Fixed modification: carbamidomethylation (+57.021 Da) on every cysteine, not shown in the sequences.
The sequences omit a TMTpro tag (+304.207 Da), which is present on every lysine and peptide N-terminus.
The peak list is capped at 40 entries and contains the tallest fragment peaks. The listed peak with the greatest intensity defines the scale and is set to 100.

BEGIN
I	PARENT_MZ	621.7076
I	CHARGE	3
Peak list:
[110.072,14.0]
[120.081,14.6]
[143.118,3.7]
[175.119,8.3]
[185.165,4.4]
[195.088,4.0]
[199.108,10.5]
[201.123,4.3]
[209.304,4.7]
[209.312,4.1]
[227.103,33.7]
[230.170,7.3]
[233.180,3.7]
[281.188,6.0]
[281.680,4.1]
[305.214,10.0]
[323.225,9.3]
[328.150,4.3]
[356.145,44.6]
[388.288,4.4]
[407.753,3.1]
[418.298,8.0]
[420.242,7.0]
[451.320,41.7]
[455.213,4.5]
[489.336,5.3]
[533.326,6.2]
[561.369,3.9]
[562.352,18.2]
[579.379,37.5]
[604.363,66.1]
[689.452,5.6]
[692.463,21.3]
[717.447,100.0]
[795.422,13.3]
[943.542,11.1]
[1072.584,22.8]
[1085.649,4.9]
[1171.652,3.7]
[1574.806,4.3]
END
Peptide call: LADIPEEVIQK - near certain
Modified residues: only the fixed ones; Formula: C72[13C]14H145N15[15N]4O25; Theoretical neutral mass: 1862.1010 Da; Mass error: -0.0 ppm; Share of listed intensity explained: 77%; From protein: DNA mismatch repair protein (MSH6, A0A9F2R2R8); Position in protein: 1135-1145; Neutral mass: 1862.101 Da; Residues whose order the peaks leave open: P5-E6
Annotation: int(PE-CO) at 199.11, int(PE) at 227.10, y2-NH3++ at 281.68, tag ion at 305.21, int(PEE) at 356.15, b1 at 418.30, y1 at 451.32, int(DIPE) at 455.21, b2 at 489.34, y2-H2O at 561.37, y2-NH3 at 562.35, y2 at 579.38, b3 at 604.36, a4 at 689.45, y3 at 692.46, b4 at 717.45, b6 at 943.54, b7 at 1072.58, b8 at 1171.65

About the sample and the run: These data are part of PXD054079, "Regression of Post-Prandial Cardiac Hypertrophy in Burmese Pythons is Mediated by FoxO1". Source organism: Python bivittatus. Conditions of this sample: material: heart ventricle tissue; mixed: pooled feeding timepoints (TMT multiplex). Cleavage enzyme: trypsin. The measurements were made on Q Exactive HF-X. Processing: isotope clusters collapsed and converted to charge 1; other peaks left as measured.